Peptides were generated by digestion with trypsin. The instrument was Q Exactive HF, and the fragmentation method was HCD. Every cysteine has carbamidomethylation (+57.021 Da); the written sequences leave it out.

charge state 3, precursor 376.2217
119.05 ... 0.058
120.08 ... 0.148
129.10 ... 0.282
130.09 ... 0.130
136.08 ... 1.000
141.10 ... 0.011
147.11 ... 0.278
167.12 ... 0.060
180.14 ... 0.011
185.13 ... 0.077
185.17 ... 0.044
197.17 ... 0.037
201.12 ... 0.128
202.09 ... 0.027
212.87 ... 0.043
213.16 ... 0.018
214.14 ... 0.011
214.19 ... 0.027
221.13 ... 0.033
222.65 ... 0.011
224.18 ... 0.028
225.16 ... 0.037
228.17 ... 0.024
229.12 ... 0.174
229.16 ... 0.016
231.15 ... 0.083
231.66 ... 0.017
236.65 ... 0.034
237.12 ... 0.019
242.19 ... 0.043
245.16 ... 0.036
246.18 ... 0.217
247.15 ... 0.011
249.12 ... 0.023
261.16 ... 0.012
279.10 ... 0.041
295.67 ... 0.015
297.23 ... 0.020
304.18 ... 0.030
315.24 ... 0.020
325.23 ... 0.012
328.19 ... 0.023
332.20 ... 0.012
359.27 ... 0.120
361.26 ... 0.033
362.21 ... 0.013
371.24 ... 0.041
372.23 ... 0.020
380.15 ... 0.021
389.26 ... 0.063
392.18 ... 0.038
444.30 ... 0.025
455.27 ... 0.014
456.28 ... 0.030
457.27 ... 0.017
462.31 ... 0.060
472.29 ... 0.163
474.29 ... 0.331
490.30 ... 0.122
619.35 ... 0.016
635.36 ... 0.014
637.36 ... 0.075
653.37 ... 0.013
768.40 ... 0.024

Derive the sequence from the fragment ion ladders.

The precursor ion at m/z 376.2217 carries charge 3+, so its neutral mass is 1125.643 Da.

y series, read from the C-terminus, beginning at water plus a proton (19.018):
y1 147.11: +128.09 = K
y2 246.18: +99.07 = V
y3 359.27: +113.09 = L/I
y4 474.29: +115.02 = D
y5 637.36: +163.07 = Y
Mass difference, last y ion to MH+: 489.29 = a stretch of undetermined residues

We read the b series from the N-terminus, starting from a proton (1.007):
b2 242.19: +241.18 = a gap (could be K + L/I, in either order)
b3 389.26: +147.07 = F
b4 490.30: +101.04 = T
b5 653.37: +163.07 = Y
b6 768.40: +115.03 = D
Step from the final b ion to the whole peptide (MH+ - H2O): 340.24 = a stretch of undetermined residues

These steps get as far as <241.18>FTYDLVK, leaving the gaps open. Each L may be isoleucine.

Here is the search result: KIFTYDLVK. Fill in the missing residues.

Gap 241.18 -> KI (241.179)
Whole peptide: calculated 1125.643 Da, measured 1125.643.

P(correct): 0.99
Peak annotations:
m/z 136.08: immonium Y
m/z 474.29: y(4)
m/z 129.10: y(1)-H2O
m/z 147.11: y(1)
m/z 246.18: y(2)
m/z 229.12: int DL
m/z 472.29: b(4)-H2O
m/z 120.08: immonium F
m/z 130.09: y(1)-NH3
m/z 201.12: int DL-CO
m/z 490.30: b(4)
m/z 359.27: y(3)
m/z 637.36: y(5)
m/z 389.26: b(3)
m/z 462.31: a(4)
m/z 185.17: int LV-CO
m/z 242.19: b(2)
m/z 279.10: int YD
m/z 371.24: b(3)-H2O
m/z 392.18: int YDL
m/z 225.16: b(2)-NH3
m/z 236.65: b(4)-H2O^2+
m/z 221.13: int FT-CO
m/z 361.26: a(3)
m/z 456.28: y(4)-H2O
m/z 224.18: b(2)-H2O
m/z 214.19: a(2)
m/z 228.17: y(2)-H2O
m/z 768.40: b(6)
m/z 249.12: int FT
m/z 328.19: int DLV
m/z 380.15: int TYD
m/z 372.23: b(3)-NH3
m/z 213.16: int LV
m/z 457.27: y(4)-NH3
m/z 229.16: y(2)-NH3
m/z 619.35: y(5)-H2O
m/z 635.36: b(5)-H2O
m/z 653.37: b(5)
m/z 362.21: int IFT
m/z 261.16: int IF
m/z 180.14: y(3)^2+